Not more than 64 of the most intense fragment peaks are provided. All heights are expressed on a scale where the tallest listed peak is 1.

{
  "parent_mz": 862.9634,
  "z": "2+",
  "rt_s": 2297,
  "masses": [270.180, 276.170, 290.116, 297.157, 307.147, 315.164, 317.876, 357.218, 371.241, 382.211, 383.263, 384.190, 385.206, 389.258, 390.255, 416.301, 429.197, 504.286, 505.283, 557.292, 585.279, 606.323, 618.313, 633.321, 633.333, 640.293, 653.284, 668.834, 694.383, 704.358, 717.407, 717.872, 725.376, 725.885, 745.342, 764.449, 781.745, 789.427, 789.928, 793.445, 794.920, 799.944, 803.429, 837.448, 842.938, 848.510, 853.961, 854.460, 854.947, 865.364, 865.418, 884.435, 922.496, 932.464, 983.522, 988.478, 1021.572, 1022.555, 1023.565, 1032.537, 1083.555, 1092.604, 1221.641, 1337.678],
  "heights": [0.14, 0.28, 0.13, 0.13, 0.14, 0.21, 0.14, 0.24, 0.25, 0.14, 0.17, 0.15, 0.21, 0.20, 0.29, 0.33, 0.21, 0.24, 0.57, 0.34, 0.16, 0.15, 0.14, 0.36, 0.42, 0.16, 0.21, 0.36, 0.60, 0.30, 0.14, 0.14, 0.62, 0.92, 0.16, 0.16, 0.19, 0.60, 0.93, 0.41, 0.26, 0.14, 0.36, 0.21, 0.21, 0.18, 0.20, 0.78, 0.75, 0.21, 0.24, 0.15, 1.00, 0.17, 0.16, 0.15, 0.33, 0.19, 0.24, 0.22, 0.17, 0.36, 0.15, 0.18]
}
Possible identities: {"FKLDEAVEVYDKLR": "confident"}
PTMs: none
Molecular formula: C79H125N19O24
Monoisotopic mass: 1723.9145 Da
Explained intensity: 48%
Bond coverage: 10 of 13
Observed mass: 1723.912 Da
Ions assigned: 416.301 y3, 694.383 y5, 793.445 y6, 922.496 y7, 1021.572 y8, 1092.604 y9, 1221.641 y10, 668.834 y11++, 725.376 y12++, 789.427 y13++, 276.170 b2, 389.258 b3, 504.286 b4, 633.321 b5, 704.358 b6, 803.429 b7, 932.464 b8, 371.241 b3-H2O, 853.961 prec-H2O++, 854.460 prec-NH3++, 429.197 internal LDEA, 789.928 y13++ isotope

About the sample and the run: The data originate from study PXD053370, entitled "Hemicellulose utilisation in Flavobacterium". The sample analysed here came from Flavobacterium sp. F52. The sample: strain: DSM2064 (UW101); material: whole cells; medium: minimal A medium with xyloglucan. Peptides were produced with trypsin as the protease. The instrument in this experiment was Orbitrap Fusion.